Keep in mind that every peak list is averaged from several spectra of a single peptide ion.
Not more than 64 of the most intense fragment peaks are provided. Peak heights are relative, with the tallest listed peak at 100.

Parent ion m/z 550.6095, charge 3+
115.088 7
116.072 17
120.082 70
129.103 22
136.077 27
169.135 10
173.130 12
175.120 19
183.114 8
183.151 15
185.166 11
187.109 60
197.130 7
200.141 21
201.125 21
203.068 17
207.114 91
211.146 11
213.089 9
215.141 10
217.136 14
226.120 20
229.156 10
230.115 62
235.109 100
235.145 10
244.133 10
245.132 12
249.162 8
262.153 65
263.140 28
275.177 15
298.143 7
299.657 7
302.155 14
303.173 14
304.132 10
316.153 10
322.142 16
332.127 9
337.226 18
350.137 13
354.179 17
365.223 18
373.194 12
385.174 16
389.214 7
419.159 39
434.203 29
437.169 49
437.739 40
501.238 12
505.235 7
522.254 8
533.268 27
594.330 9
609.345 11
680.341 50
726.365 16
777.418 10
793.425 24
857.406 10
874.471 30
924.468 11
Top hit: MGIAPQQMLFVGDSR
Confidence: almost certain, 99%
Intensity explained: 26%; Bonds covered: 9 of 14; Species: Escherichia coli; Order not fixed by the main ion series: M1-I3, P5-Q7, G12-D13
Fragment assignments: 120.082 [imm F] | 262.153 [y2] | 680.341 [y6] | 434.203 [y4] | 533.268 [y5] | 793.425 [y7] | 175.120 [y1] | 354.179 [PQQ internal] | 726.365 [b7] | 302.155 [b3] | 373.194 [b4] | 924.468 [y8] | 857.406 [b8]

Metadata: Organism(s): Escherichia coli. The data were collected using HCD fragmentation.